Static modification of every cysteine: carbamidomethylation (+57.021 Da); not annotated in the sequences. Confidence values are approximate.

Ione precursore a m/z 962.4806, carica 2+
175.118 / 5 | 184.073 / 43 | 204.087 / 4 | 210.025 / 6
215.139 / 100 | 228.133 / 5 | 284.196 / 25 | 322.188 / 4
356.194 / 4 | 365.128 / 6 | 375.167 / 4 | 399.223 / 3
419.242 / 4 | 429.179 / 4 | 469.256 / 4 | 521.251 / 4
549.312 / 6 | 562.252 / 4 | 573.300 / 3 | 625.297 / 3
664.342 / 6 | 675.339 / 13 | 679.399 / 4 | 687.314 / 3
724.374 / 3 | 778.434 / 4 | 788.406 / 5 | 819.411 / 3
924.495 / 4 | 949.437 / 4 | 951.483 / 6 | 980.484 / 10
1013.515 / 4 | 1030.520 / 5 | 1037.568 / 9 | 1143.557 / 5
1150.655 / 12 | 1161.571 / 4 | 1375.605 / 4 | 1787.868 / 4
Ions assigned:
215.139	y2
228.133	internal IN
284.196	b3
356.194	internal INQ
365.128	internal FGC
375.167	y3
399.223	b4
675.339	b6
1030.520	b9
Putative IDs:
* LGIDEFINQITTFGCPV	fairly confident, 90%
PTMs: only the fixed ones; Monoisotopic mass: 1922.9448 Da; Mass error: +1.0 ppm; Intensity explained: 47%; Neutral mass: 1922.947 Da; Order not shown by the fragments: L1-I3, E5-F6, I7-Q9, I10-G14, P16-V17

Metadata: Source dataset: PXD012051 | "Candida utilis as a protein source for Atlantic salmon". Organism of origin: Salmo salar. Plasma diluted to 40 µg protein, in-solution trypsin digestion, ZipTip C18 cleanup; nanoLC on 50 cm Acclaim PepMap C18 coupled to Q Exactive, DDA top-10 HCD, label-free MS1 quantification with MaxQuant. Sample conditions: material: blood plasma. For digestion, trypsin was used. Recorded on Q Exactive.